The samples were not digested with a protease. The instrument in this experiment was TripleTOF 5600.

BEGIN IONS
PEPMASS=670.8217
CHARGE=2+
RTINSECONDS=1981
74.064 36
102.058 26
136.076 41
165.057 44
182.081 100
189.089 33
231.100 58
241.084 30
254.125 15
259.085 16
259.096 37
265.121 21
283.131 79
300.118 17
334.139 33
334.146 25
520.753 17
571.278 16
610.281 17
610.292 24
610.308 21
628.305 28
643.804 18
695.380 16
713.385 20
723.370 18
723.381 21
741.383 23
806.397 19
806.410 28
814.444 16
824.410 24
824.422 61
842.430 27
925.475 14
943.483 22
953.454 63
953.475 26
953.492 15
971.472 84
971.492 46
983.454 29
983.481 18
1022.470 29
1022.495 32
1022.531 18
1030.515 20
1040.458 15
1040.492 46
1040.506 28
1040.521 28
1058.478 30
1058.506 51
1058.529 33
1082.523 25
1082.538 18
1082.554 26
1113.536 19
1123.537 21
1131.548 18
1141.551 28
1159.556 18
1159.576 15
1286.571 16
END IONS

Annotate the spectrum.
182.081,y1
283.131,y2
983.481,y8
1082.554,y9
259.096,b2
628.305,b5
741.383,b6
842.430,b7
971.472,b8
1058.506,b9
1159.556,b10
265.121,y2-H2O
241.084,b2-H2O
610.292,b5-H2O
723.381,b6-H2O
824.422,b7-H2O
953.475,b8-H2O
1040.506,b9-H2O
520.753,b9-H2O^2
1141.551,b10-H2O
571.278,b10-H2O^2
231.100,a2
814.444,a7
943.483,a8
1030.515,a9
136.076,imm. Y

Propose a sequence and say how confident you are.
- EEVNRLTESTY (prob. 99%)

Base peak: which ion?
mz=182.081; ion=y1; description=the last residue (Y), charge 1+

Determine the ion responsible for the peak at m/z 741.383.
The signal at m/z 741.383 is annotated b6: the first 6 residues (EEVNRL), charge 1+.

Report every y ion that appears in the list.
y1, y2, y8 and y9.